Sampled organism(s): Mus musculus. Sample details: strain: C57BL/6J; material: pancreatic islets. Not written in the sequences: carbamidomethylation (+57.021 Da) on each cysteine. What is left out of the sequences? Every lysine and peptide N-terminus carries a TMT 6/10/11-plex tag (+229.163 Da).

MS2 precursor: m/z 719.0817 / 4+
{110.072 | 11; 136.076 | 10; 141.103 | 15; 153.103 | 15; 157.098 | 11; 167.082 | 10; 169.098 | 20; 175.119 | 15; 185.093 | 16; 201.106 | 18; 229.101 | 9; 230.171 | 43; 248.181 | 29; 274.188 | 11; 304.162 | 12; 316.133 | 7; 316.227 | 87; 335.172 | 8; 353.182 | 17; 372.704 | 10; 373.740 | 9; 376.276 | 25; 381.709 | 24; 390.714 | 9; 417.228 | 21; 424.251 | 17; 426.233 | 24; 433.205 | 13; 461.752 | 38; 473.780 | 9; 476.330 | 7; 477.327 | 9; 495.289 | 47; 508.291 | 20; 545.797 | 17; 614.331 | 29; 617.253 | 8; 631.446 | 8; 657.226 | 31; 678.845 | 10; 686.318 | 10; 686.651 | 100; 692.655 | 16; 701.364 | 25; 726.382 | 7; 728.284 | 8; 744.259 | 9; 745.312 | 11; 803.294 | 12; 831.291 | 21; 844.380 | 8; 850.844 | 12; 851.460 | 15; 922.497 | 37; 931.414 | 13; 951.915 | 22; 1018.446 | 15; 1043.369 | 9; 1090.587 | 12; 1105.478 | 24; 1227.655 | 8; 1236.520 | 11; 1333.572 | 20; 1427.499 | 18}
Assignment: GHAPSTAAPAPSPAPMSSSVQS(ph)DEER [0.98]
Mods: phosphorylation on S22 | Molecular formula: C113[13C]4H187N33[15N]O46PS | Calculated monoisotopic mass: 2872.2902 Da | Mass error: +2.6 ppm | Taxon: Mus musculus | Residues whose order the peaks leave open: G1-H2, P4-T6, P9-A10, P11-D23
Fragment ions: 110.072 imm(H) | 175.119 y1 | 230.171 cleaved tag | 304.162 y2 | 316.133 PMS internal | 353.182 PAPS internal | 381.709 b6-H2O++ | 390.714 b6++ | 417.228 b7-H2O++ | 424.251 b2 | 426.233 b7++ | 433.205 y3 | 461.752 b8++ | 495.289 b3 | 545.797 b10++ | 617.253 y5-H3PO4 | 745.312 y6-H3PO4 | 844.380 y7-H3PO4 | 851.460 b7 | 922.497 b8 | 931.414 y8-H3PO4 | 1018.446 y9-H3PO4 | 1090.587 b10 | 1105.478 y10-H3PO4 | 1236.520 y11-H3PO4 | 1333.572 y12-H3PO4